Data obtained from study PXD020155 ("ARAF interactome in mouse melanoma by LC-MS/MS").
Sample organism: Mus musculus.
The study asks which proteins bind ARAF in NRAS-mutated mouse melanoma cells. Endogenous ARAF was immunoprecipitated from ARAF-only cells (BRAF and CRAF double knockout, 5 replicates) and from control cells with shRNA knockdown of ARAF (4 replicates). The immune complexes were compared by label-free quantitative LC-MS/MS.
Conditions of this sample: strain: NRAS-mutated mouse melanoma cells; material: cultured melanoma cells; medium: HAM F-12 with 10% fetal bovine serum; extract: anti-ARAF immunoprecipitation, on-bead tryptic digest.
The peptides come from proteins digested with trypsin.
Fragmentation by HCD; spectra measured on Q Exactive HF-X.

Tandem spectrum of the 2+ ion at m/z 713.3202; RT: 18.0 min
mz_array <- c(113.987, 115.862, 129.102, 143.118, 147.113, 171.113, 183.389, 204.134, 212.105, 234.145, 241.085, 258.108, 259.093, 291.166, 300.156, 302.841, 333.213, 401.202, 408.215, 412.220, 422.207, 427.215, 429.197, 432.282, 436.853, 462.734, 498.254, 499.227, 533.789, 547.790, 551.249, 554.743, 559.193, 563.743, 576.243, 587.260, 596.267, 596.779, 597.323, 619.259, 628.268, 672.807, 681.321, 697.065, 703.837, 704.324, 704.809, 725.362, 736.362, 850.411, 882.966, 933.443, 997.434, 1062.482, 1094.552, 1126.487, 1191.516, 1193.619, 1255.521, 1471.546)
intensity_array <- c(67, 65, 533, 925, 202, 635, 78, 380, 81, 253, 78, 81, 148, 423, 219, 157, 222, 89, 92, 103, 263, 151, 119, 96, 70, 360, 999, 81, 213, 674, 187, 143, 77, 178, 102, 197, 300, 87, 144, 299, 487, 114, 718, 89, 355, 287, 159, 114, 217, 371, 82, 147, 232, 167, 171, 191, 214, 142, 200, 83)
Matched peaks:
ion	m/z
y1	147.113
y2	204.134
y3	291.166
y4	422.207
y5	551.249
y7	736.362
y8	850.411
y9 2+	499.227
y10	1126.487
y10 2+	563.743
y11	1255.521
y11 2+	628.268
b2	171.113
b3	300.156
b4	429.197
y1-H2O	129.102
y9-CH4SO	933.443
y10-CH4SO	1062.482
y10-H2O 2+	554.743
y11-CH4SO 2+	596.267
y11-H2O 2+	619.259
a2	143.118
a4	401.202
p-CH4SO 2+	681.321
p-NH3 2+	704.809
int. EE	259.093
Candidate peptides:
1) AVEEM[Oxidation]NGKEMSGK 0.99
Mods: oxidation on M5 | Precursor mass error: -1.2 ppm | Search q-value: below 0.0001 | Protein's organism: Mus musculus